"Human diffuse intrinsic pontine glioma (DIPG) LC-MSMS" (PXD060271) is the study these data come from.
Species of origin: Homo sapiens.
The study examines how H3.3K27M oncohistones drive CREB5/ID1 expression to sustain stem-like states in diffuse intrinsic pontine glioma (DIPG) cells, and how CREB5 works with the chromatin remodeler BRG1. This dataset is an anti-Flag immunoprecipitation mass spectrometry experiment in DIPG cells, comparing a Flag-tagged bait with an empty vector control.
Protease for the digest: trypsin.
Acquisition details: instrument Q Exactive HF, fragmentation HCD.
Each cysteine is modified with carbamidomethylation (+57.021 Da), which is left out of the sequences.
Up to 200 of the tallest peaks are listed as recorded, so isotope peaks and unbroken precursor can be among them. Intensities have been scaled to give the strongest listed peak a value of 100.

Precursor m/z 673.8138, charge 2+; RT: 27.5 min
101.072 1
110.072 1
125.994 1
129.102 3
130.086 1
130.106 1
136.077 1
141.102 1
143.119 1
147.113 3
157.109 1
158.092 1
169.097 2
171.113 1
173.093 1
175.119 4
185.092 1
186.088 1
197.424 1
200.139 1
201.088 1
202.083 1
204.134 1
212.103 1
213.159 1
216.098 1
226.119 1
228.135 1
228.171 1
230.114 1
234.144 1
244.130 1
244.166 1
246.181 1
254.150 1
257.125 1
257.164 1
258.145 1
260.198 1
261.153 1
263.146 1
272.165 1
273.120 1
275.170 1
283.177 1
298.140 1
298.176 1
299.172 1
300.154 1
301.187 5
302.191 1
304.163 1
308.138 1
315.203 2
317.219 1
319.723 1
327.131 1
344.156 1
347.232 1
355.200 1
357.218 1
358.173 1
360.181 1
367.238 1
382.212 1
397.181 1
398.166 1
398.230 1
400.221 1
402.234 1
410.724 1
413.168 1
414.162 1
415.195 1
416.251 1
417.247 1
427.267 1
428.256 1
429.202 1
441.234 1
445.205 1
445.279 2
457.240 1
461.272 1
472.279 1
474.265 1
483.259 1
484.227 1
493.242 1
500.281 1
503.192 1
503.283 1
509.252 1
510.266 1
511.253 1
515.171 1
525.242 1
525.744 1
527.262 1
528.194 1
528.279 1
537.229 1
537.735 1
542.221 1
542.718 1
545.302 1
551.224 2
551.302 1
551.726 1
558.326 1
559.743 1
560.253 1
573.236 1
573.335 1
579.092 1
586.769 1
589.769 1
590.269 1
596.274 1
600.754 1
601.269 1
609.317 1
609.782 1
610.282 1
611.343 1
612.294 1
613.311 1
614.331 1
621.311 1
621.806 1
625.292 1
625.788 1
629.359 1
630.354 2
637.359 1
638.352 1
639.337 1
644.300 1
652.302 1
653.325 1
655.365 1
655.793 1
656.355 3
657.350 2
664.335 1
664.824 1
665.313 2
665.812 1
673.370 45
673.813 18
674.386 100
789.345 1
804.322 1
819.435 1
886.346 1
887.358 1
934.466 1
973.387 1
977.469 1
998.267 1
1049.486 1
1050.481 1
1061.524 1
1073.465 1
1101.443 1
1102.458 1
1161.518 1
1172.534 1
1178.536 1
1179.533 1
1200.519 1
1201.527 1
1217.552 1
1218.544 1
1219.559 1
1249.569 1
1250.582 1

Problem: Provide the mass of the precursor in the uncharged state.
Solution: Subtract 1.00728 from the m/z and multiply the result by 2: 1345.613 Da.

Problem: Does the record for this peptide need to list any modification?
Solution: Negative.

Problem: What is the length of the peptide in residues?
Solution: It has 12 residues.

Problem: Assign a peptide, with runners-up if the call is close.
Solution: PAEDDSRDSQVK (prob. 0.99)

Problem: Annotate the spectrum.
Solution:
* 147.113 = y1
* 246.181 = y2
* 461.272 = y4
* 819.435 = y7
* 934.466 = y8
* 1049.486 = y9
* 525.242 = y9(2+)
* 1178.536 = y10
* 589.769 = y10(2+)
* 1249.569 = y11
* 625.292 = y11(2+)
* 169.097 = b2
* 298.140 = b3
* 413.168 = b4
* 528.194 = b5
* 886.346 = b8
* 973.387 = b9
* 1101.443 = b10
* 551.224 = b10(2+)
* 1200.519 = b11
* 600.754 = b11(2+)
* 129.102 = y1-H2O
* 130.086 = y1-NH3
* 228.171 = y2-H2O
* 357.218 = y3-NH3
* 542.221 = b10-H2O(2+)
* 141.102 = a2
* 673.813 = prec(2+)
* 101.072 = Q immonium
* 130.106 = y1-H2O isotope
* 525.744 = y9(2+) isotope
* 542.718 = b10-H2O(2+) isotope
* 551.726 = b10(2+) isotope
* 590.269 = y10(2+) isotope
* 625.788 = y11(2+) isotope
* 1050.481 = y9 isotope
* 1179.533 = y10 isotope
* 1201.527 = b11 isotope
* 1250.582 = y11 isotope

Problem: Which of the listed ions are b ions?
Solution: b2, b3, b4, b5, b8, b9, b10 and b11.

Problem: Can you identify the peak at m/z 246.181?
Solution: Ion y2 is the peak at m/z 246.181: the last 2 residues (VK), charge 1+.

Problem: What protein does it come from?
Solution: LIM domain and actin-binding protein 1 (LIMA1, Q9UHB6), residues 338 to 349.